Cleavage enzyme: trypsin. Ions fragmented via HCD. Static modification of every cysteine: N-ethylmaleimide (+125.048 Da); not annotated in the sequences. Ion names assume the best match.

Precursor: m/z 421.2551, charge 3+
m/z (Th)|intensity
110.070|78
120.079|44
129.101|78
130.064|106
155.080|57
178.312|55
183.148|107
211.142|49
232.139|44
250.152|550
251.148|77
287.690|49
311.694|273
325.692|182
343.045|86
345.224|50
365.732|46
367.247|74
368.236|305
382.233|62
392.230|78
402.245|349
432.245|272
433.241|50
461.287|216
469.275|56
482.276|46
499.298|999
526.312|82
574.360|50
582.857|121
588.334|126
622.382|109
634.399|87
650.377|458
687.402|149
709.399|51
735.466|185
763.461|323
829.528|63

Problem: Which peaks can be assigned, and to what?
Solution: 155.080 int(PG), 183.148 a(2), 211.142 b(2), 232.139 y(2), 250.152 y(5)^2, 325.692 b(5)^2, 345.224 y(3), 367.247 b(3), 382.233 b(6)^2, 402.245 y(4), 482.276 y(5)-NH3, 499.298 y(5), 526.312 y(9)^2, 582.857 y(10)^2, 622.382 a(5), 650.377 b(5), 735.466 a(6), 763.461 b(6)

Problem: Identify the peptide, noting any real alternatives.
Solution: PIRPWLPGIGR
Posterior probability: 99%
Alternative assignments: n/a

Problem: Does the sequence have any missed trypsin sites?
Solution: Count: 0.

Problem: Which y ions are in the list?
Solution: y2, y3, y4, y5, y9 and y10.